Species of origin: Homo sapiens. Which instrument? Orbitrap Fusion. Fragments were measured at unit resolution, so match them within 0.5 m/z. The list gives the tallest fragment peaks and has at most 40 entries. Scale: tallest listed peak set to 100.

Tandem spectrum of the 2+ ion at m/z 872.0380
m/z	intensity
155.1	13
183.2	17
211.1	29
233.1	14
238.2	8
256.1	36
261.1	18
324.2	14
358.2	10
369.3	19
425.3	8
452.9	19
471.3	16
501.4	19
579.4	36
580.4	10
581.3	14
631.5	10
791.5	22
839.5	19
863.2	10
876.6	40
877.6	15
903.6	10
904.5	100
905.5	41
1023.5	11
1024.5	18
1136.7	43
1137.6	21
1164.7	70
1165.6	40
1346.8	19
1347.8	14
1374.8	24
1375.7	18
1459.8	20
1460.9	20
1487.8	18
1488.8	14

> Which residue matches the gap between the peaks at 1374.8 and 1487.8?
Taking the difference yields 113.0, in agreement with leucine or isoleucine (L/I), residue mass 113.1.

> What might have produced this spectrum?
R[Label:13C(6)15N(4)]FPVAPLIPYPLITK[Label:13C(6)15N(2)]
Assignment confidence: 99%

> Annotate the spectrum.
155.1,y1
256.1,y2
369.3,y3
579.4,y5
839.5,y7
581.3,b5
791.5,b7
904.5,b8
452.9,b8^2
501.4,b9^2
1164.7,b10
631.5,b11^2
1374.8,b12
1487.8,b13
238.2,y2-H2O
876.6,a8
1136.7,a10
1346.8,a12
1459.8,a13
863.2,precursor-H2O^2
580.4,y5 isotope
905.5,b8 isotope
1165.6,b10 isotope
1375.7,b12 isotope
1488.8,b13 isotope

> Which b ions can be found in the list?
b5, b7, b8, b9, b10, b11, b12 and b13.

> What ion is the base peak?
The ion b8 gives the peak at m/z 904.5; it corresponds to the first 8 residues (RFPVAPLI), charge 1+.

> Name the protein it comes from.
RNA-binding protein 25 (RBM25, P49756), residues 247 to 261.

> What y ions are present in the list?
y1, y2, y3, y5 and y7.